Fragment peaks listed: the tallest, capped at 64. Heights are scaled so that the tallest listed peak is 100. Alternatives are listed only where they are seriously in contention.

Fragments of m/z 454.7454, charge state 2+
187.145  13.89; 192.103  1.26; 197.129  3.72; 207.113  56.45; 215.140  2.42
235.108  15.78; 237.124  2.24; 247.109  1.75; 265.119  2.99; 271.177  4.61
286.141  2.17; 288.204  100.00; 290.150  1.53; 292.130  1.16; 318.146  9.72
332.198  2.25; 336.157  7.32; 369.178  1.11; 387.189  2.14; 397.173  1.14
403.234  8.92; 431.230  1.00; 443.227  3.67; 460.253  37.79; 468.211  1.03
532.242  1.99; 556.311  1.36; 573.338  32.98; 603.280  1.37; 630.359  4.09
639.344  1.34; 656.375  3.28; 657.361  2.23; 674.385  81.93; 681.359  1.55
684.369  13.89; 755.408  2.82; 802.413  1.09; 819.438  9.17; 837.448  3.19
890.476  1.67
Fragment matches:
288.204 → y2 +IR
403.234 → y3 +D
460.253 → y4 +G
573.338 → y5 +I
674.385 → y6 +T
837.448 → y7 +Y
235.108 → b2 +AY
336.157 → b3 +T
271.177 → y2-NH3
443.227 → y4-NH3
556.311 → y5-NH3
656.375 → y6-H2O
657.361 → y6-NH3
819.438 → y7-H2O
318.146 → b3-H2O
431.230 → b4-H2O
603.280 → b6-H2O
207.113 → a2
187.145 → internal-TI-CO
197.129 → internal-TI-H2O
215.140 → internal-TI
237.124 → internal-YT-CO
247.109 → internal-YT-H2O
265.119 → internal-YT
286.141 → internal-IGD
387.189 → internal-TIGD
Plausible peptides:
  AYTIGDIR [0.99]
Mods: none
Elemental formula: C40H65N11O13
Cleavages seen: 6 of 7
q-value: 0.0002
From protein: Acetyl-CoA carboxylase (ACC1, Q00955)
Location: 1112-1119
Measured neutral mass: 907.476 Da
Residues whose order the peaks leave open: I7-R8

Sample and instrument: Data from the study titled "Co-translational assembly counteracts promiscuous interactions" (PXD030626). The sample under study is from Saccharomyces cerevisiae. The protein sample was treated with trypsin for digestion. The instrument used was Orbitrap Fusion Lumos. The peak lists were processed by MaxQuant, which moves fragments of known charge to their 1+ m/z.